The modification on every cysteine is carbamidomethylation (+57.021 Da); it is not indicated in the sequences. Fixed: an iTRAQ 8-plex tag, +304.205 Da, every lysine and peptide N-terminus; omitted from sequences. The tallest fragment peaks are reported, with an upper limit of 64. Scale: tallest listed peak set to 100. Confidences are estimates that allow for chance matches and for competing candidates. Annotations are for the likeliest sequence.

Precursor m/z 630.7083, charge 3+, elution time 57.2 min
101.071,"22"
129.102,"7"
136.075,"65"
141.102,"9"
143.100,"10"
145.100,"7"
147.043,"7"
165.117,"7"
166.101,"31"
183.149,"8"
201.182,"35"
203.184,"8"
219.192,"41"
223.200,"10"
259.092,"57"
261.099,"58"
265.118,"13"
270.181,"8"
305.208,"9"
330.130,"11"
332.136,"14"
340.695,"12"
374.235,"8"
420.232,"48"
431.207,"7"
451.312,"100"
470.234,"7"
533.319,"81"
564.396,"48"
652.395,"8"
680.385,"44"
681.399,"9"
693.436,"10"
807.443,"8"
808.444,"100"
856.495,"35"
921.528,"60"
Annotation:
- 451.312: y1 +K
- 564.396: y2 +L
- 693.436: y3 +E
- 856.495: y4 +Y
- 420.232: b1 +D
- 533.319: b2 +L
- 680.385: b3 +F
- 808.444: b4 +Q
- 921.528: b5 +L
- 652.395: a3
- 101.071: imm Q
- 136.075: imm Y
- 305.208: cleaved tag
Match: DLFQLIYELK
ID confidence: 0.99
Molecular formula: C76[13C]14H144N18[15N]2O23 | Mass error: -4.9 ppm | Matched intensity: 62% | Cleavages seen: 9 of 9 | Observed mass: 1889.103 Da | Residues whose order the peaks leave open: none

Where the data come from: Proteolytic enzyme: trypsin. Instrument = Q Exactive.